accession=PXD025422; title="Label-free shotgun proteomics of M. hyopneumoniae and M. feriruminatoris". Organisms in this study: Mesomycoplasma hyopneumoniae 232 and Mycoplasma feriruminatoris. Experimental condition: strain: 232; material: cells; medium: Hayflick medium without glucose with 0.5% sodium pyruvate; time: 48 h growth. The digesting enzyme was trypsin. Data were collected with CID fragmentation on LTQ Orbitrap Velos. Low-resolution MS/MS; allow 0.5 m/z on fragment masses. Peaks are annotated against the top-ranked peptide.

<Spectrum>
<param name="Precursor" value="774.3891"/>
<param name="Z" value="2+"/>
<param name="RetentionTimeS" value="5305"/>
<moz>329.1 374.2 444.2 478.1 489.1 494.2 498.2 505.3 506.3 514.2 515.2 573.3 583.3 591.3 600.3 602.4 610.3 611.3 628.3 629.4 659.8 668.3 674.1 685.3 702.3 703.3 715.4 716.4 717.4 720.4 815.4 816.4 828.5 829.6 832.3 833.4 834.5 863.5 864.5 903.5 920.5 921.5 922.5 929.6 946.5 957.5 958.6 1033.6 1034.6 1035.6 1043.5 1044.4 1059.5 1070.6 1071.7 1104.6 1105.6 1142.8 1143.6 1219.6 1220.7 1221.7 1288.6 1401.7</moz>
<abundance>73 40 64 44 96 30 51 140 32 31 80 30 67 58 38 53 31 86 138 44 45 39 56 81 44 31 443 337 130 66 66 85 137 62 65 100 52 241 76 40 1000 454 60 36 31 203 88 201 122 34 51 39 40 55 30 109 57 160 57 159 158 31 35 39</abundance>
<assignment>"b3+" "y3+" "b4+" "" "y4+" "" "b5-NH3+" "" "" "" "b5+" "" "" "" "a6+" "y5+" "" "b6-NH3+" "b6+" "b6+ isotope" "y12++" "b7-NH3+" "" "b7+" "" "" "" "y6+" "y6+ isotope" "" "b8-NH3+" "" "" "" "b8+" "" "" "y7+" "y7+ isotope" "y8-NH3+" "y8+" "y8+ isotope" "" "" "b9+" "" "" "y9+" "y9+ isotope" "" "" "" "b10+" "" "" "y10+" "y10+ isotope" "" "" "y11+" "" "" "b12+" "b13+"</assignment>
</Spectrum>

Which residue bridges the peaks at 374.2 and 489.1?
The residue matching the gap of 114.9 is aspartate (D), residue mass 115.0.

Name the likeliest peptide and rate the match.
NDVDALGFNLDNLK
Match confidence: high
Lower-ranked matches: -

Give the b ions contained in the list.
b3, b4, b5, b6, b7, b8, b9, b10, b12 and b13.

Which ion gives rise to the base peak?
At m/z 920.5 the ion is y8+, which denotes the last 8 residues (GFNLDNLK), charge 1+.

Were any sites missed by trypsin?
None present.